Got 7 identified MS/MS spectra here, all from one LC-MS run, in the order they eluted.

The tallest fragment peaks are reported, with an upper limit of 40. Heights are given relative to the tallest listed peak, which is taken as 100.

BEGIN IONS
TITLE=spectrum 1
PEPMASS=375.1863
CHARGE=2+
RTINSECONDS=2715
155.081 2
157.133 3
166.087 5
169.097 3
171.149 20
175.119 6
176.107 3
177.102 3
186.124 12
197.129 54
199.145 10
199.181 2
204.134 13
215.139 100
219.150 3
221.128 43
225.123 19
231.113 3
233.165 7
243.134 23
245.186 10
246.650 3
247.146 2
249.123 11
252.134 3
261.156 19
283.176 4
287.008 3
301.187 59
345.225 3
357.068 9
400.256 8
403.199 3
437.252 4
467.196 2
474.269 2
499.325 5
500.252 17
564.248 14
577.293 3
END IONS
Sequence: GKPPGM[Oxidation]F
Match confidence: very likely, 90%
Mass error: +0.3 ppm
Fragment annotation: 166.09 y1, 169.10 b2-NH3, 186.12 b2, 249.12 y2-CH4SO, 283.18 b3, 403.20 y4-CH4SO, 437.25 b5, 467.20 y4, 500.25 y5-CH4SO, 564.25 y5

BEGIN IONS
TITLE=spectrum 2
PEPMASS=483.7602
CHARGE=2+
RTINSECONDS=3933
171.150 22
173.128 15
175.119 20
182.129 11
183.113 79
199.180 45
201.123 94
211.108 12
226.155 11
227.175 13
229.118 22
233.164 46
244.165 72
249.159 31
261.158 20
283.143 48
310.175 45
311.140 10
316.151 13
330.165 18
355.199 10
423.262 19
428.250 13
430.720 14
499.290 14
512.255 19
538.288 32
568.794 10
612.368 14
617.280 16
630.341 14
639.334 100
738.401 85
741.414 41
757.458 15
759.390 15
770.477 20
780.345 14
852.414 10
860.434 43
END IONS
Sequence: EVVTDLYK
Match confidence: near certain, 99%
Mass error: -1.2 ppm
Fragment annotation: 201.12 a2, 211.11 b2-H2O, 229.12 b2, 310.18 y2, 316.15 internal VTD, 330.17 internal TDL, 423.26 y3, 538.29 y4, 639.33 y5, 738.40 y6

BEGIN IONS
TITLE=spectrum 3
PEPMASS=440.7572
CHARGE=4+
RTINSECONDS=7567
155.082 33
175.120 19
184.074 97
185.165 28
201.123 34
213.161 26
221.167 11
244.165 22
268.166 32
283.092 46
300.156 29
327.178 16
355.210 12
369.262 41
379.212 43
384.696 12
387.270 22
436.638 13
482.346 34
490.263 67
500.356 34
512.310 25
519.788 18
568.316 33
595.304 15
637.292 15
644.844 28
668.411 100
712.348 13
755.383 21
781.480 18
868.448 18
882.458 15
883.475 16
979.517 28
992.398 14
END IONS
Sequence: RLVIADIPGLIEDAHK
Match confidence: very likely, 90%
Mass error: +0.3 ppm
Fragment annotation: 268.17 internal IPG, 300.16 internal IAD, 327.18 y9+++, 355.21 y3, 369.26 b3, 482.35 b4, 490.26 y9++, 595.30 y11-H2O++, 668.41 b6, 712.35 y6, 781.48 b7, 882.46 y8, 979.52 y9

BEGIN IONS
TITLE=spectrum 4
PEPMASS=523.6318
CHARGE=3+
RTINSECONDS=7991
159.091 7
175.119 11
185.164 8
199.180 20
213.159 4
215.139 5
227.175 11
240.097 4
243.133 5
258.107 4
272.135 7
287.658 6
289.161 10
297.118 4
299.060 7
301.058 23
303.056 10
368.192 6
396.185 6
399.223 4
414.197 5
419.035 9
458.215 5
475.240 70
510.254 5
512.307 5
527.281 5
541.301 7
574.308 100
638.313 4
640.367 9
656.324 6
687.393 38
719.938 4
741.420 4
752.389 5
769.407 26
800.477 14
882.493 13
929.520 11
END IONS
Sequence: LIEQGVELIVWNR
Match confidence: near certain, 99%
Mass error: +0.9 ppm
Fragment annotation: 159.09 Imm-W, 175.12 y1, 185.16 internal IV-CO, 199.18 a2, 213.16 internal IV, 215.14 internal IE-CO, 227.18 b2, 240.10 internal EQ-H2O, 243.13 internal IE, 258.11 internal EQ, 272.14 y2-NH3, 287.66 y4++, 289.16 y2, 399.22 internal GVEL, 414.20 internal EQGV, 458.22 y3-NH3, 475.24 y3, 541.30 b5, 574.31 y4, 640.37 b6, 687.39 y5, 769.41 b7, 800.48 y6, 882.49 b8, 929.52 y7

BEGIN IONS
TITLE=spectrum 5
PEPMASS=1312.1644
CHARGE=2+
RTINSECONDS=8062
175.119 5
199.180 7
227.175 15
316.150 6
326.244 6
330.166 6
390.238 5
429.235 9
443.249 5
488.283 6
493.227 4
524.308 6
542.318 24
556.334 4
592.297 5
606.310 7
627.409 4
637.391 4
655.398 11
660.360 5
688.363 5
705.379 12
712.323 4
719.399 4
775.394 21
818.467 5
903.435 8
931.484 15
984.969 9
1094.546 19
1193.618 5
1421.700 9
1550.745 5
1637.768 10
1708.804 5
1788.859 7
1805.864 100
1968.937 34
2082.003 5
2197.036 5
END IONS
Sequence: LIVTDIYPASENNVYGVSAEELAR
Match confidence: near certain, 99%
Mass error: -1.3 ppm
Fragment annotation: 175.12 y1, 199.18 a2, 227.18 b2, 316.15 internal VTD, 326.24 b3, 330.17 internal TDI, 429.24 internal IVTD, 488.28 y4, 493.23 internal TDIY, 524.31 b5-H2O, 542.32 b5, 627.41 a6, 637.39 b6-H2O, 655.40 b6, 688.36 y6, 775.39 y7, 818.47 b7, 903.44 y17++, 931.48 y9, 984.97 y18++, 1094.55 y10, 1193.62 y11, 1421.70 y13, 1550.75 y14, 1637.77 y15, 1708.80 y16, 1805.86 y17, 1968.94 y18, 2082.00 y19, 2197.04 y20

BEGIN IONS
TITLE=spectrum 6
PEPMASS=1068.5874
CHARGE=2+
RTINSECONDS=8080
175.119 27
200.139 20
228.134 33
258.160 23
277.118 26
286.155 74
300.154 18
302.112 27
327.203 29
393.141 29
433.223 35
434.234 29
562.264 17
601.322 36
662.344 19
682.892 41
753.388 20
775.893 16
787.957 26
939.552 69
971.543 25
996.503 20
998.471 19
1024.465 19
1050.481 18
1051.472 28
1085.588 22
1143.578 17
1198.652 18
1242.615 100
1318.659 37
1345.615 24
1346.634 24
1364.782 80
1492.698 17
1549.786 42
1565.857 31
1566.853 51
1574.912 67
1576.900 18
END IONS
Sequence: VWFEPLPTNIPLKPDELK
Match confidence: very likely, 90%
Mass error: -3.0 ppm
Fragment annotation: 258.16 a2, 286.16 b2, 433.22 b3, 562.26 b4, 601.32 y5, 682.89 y12++, 787.96 y14++, 939.55 y8, 1364.78 y12, 1574.91 y14

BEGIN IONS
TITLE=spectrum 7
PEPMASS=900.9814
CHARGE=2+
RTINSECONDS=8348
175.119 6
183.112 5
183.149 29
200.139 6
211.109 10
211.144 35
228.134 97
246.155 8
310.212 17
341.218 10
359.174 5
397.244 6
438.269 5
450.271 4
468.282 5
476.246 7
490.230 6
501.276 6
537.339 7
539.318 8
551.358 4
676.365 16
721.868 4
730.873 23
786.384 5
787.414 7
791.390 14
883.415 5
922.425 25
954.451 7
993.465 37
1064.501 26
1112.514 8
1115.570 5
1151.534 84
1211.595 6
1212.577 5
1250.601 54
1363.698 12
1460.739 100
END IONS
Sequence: LNIPIVSAAMDTVTEAR
Match confidence: near certain, 99%
Mass error: +1.7 ppm
Fragment annotation: 175.12 y1, 183.15 internal IP-CO, 200.14 a2, 211.11 b2-NH3, 211.14 internal IP, 228.13 b2, 246.16 y2, 310.21 internal PIV, 341.22 b3, 397.24 internal PIVS, 438.27 b4, 468.28 internal PIVSA, 476.25 y4, 539.32 internal PIVSAA, 551.36 b5, 676.37 y6, 721.87 y14-H2O++, 730.87 y14++, 787.41 y15++, 791.39 y7, 922.43 y8, 993.47 y9, 1064.50 y10, 1151.53 y11, 1250.60 y12, 1363.70 y13, 1460.74 y14

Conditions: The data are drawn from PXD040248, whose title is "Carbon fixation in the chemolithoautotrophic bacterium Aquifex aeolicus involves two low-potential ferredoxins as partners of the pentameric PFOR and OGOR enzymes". The biological source of the sample is Aquifex aeolicus. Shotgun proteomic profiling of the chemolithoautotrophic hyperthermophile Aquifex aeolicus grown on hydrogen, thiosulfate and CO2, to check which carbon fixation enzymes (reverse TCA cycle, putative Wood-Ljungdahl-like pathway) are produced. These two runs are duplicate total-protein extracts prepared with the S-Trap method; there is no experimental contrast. Recorded for this sample: strain: VF5; material: cells; medium: SME mineral medium with thiosulfate under H2/CO2; time: late exponential phase; extract: total protein extract (5% SDS), S-Trap digestion. enzyme=trypsin. Fragmentation: HCD; instrument: Q Exactive.